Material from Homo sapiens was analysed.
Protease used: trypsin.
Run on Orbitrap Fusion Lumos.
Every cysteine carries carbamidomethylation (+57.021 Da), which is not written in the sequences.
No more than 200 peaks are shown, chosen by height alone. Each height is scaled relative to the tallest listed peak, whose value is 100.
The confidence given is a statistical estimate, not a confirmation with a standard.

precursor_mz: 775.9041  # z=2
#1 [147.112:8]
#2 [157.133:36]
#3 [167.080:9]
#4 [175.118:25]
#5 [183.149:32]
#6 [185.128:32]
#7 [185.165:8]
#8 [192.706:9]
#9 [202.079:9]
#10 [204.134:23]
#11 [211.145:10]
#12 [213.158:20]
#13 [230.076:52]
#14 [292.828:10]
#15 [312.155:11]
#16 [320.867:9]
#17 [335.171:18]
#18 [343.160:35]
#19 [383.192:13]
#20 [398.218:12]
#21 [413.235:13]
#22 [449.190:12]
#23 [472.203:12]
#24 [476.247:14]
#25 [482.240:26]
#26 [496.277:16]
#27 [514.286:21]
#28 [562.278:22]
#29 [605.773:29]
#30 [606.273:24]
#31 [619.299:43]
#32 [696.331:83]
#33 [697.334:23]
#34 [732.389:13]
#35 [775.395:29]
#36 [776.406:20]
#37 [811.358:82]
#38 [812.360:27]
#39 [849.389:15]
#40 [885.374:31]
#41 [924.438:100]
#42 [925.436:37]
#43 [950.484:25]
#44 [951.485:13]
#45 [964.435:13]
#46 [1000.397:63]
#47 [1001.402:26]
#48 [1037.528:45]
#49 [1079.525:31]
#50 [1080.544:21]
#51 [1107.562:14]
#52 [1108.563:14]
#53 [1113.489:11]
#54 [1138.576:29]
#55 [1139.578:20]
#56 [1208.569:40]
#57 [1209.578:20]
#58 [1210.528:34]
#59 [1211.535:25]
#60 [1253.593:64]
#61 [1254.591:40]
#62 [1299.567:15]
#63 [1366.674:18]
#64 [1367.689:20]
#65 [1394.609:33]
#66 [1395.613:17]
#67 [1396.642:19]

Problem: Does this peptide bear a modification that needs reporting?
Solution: No modification to report.

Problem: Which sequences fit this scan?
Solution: ALIDTLLDGYETAR
How sure: 99%
Next best: none in contention

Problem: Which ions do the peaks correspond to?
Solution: y1 at 175.118 | y4 at 476.247 | y6 at 696.331 | y7 at 811.358 | y8 at 924.438 | y9 at 1037.528 | y10 at 1138.576 | y11 at 1253.593 | y12 at 1366.674 | b2 at 185.128 | b4 at 413.235 | b5 at 514.286 | b5-H2O at 496.277 | a2 at 157.133 | y6 13C at 697.334 | y7 13C at 812.360 | y8 13C at 925.436 | y10 13C at 1139.578 | y11 13C at 1254.591 | y12 13C at 1367.689